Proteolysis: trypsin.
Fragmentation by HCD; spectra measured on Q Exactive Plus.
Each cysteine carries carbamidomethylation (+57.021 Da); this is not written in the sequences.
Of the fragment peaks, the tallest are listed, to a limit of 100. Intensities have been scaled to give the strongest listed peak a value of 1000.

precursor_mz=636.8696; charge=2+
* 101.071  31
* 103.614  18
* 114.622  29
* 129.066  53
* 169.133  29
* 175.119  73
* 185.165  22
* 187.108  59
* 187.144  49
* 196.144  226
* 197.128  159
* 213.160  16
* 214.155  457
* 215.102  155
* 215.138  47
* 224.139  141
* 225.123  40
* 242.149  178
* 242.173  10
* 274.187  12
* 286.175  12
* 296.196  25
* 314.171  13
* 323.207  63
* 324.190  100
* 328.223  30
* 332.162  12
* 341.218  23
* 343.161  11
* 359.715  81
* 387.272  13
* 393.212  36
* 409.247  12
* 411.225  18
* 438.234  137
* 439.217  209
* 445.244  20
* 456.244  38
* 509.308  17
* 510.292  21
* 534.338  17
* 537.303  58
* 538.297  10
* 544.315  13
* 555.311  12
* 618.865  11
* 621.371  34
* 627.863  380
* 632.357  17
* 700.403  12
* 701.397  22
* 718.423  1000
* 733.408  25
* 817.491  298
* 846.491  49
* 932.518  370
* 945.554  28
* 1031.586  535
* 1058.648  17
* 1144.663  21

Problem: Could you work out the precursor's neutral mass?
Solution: 1271.725 Da, the result of (m/z minus 1.00728) times 2.

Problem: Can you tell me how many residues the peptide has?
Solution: 11 residues.

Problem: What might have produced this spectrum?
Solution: QIVDVPSFLVR (very strong, 99%)

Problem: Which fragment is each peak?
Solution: 101.07 [a1], 169.13 [VP-CO internal], 175.12 [y1], 185.17 [IV-CO internal], 187.11 [VD-CO internal], 197.13 [VP internal], 213.16 [IV internal], 214.16 [a2], 215.10 [VD internal], 224.14 [b2-H2O], 225.12 [b2-NH3], 242.15 [b2], 274.19 [y2], 314.17 [VDV internal], 323.21 [b3-H2O], 324.19 [b3-NH3], 332.16 [PSF internal], 341.22 [b3], 359.72 [y6++], 387.27 [y3], 409.25 [y7++], 411.23 [VDVP internal], 438.23 [b4-H2O], 439.22 [b4-NH3], 445.24 [PSFL internal], 456.24 [b4], 534.34 [y4], 537.30 [b5-H2O], 544.32 [PSFLV internal], 555.31 [b5], 621.37 [y5], 627.86 [parent-H2O++], 701.40 [y6-NH3], 718.42 [y6], 817.49 [y7], 932.52 [y8], 1031.59 [y9], 1144.66 [y10]

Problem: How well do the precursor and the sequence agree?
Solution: The mass error is +0.7 ppm, as the calculated m/z is 636.8692.